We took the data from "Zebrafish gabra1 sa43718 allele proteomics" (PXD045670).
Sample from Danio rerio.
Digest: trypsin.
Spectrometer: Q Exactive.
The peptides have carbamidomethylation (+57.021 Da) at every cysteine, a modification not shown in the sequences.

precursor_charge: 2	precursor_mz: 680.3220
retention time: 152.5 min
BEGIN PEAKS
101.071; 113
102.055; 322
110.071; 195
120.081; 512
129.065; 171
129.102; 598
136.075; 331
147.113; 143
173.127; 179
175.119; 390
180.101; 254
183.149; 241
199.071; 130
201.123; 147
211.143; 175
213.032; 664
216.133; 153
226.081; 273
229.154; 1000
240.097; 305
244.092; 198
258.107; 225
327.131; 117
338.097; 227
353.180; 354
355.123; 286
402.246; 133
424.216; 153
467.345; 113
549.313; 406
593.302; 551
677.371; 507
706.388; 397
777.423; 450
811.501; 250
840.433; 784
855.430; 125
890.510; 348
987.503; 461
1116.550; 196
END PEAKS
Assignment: ENEFYQFQVR
Probability correct: 99%
Modifications: none
Molecular formula: C62H86N16O19
Theoretical neutral mass: 1358.6255 Da
Mass error: +2.9 ppm
Matched intensity: 39%
Source protein: Myomesin 1A (skelemin) (myom1a, A0A8M1NUG4)
Neutral mass: 1358.629 Da
Order not shown by the fragments: E1-N2, Q8-V9
Annotated peaks:
BEGIN PEAKS
101.071; 113 <imm Q>
102.055; 322 <a1>
110.071; 195 <unassigned>
120.081; 512 <imm F>
129.065; 171 <unassigned>
129.102; 598 <unassigned>
136.075; 331 <imm Y>
147.113; 143 <unassigned>
173.127; 179 <unassigned>
175.119; 390 <y1>
180.101; 254 <unassigned>
183.149; 241 <unassigned>
199.071; 130 <unassigned>
201.123; 147 <unassigned>
211.143; 175 <unassigned>
213.032; 664 <unassigned>
216.133; 153 <unassigned>
226.081; 273 <b2-H2O>
229.154; 1000 <unassigned>
240.097; 305 <unassigned>
244.092; 198 <b2>
258.107; 225 <unassigned>
327.131; 117 <unassigned>
338.097; 227 <unassigned>
353.180; 354 <unassigned>
355.123; 286 <b3-H2O>
402.246; 133 <y3>
424.216; 153 <unassigned>
467.345; 113 <unassigned>
549.313; 406 <y4>
593.302; 551 <unassigned>
677.371; 507 <y5>
706.388; 397 <unassigned>
777.423; 450 <unassigned>
811.501; 250 <unassigned>
840.433; 784 <y6>
855.430; 125 <unassigned>
890.510; 348 <unassigned>
987.503; 461 <y7>
1116.550; 196 <y8>
END PEAKS